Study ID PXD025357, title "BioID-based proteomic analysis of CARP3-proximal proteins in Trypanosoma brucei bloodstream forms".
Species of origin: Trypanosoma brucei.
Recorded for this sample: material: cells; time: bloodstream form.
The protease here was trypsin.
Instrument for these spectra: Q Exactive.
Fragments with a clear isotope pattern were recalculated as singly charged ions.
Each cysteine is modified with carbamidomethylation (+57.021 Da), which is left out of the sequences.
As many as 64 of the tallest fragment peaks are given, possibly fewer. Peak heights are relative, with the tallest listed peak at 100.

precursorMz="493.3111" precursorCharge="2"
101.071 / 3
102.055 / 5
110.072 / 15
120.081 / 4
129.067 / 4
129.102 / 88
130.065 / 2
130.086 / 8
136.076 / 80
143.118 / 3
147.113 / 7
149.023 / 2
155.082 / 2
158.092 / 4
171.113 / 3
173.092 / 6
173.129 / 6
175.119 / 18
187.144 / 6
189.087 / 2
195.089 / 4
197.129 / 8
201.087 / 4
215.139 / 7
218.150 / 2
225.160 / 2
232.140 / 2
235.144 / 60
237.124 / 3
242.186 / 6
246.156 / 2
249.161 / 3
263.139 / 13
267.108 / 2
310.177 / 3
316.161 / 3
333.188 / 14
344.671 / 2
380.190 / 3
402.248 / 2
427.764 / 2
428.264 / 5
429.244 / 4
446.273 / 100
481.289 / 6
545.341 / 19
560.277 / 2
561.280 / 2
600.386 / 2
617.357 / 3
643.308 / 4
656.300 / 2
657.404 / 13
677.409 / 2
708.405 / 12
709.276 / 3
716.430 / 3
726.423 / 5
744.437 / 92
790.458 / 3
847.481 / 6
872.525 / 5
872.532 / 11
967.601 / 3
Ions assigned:
* 175.119 = y1
* 600.386 = y5
* 657.404 = y6
* 744.437 = y7
* 872.532 = y8
* 242.186 = b2
* 158.092 = y1-NH3
* 726.423 = y7-H2O
* 427.764 = y8-H2O^2+
* 225.160 = b2-NH3
* 101.071 = Imm-Q
Matches:
  LKSGALQLR [99%]
Mods: none | Calculated monoisotopic mass: 984.6080 Da | Mass error: -0.4 ppm | Share of listed intensity explained: 22% | Bonds covered: 5 of 8 | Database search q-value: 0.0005 | From protein: Acetyl-CoA carboxylase, putative (Tb08.10K10.720, Q57YR7) | Location: 620-628 | Organism: Trypanosoma brucei | Neutral mass: 984.608 Da | Order not shown by the fragments: A5-L8